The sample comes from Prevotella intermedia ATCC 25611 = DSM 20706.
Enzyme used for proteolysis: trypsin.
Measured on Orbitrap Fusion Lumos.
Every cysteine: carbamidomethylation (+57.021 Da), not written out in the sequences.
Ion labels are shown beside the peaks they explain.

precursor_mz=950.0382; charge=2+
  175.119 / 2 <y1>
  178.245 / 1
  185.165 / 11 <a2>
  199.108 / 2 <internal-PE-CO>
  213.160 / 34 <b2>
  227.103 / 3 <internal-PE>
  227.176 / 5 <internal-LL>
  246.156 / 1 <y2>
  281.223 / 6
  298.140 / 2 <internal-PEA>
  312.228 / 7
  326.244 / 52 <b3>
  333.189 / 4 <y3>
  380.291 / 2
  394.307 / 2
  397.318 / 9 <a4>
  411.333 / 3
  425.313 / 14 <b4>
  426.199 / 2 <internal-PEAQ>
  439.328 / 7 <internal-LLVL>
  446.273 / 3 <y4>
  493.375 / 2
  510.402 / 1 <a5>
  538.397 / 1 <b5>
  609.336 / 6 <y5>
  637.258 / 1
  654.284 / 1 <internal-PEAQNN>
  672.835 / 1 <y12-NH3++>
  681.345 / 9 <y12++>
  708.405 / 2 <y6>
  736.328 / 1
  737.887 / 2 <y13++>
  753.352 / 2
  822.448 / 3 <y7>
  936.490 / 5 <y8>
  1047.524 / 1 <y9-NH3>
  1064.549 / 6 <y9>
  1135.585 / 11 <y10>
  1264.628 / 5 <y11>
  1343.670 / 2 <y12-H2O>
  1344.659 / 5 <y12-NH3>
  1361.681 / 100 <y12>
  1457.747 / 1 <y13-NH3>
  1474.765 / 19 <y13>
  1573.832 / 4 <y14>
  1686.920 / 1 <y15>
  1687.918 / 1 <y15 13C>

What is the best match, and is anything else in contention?
VLLVLPEAQNNVYLSAR
Est. probability: 99%

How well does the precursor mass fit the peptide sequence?
Theory gives m/z 950.0386; the error is then -0.4 ppm.

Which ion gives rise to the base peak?
The signal at m/z 1361.681 is annotated y12: the last 12 residues (PEAQNNVYLSAR), charge 1+.

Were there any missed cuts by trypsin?
No missed cleavages.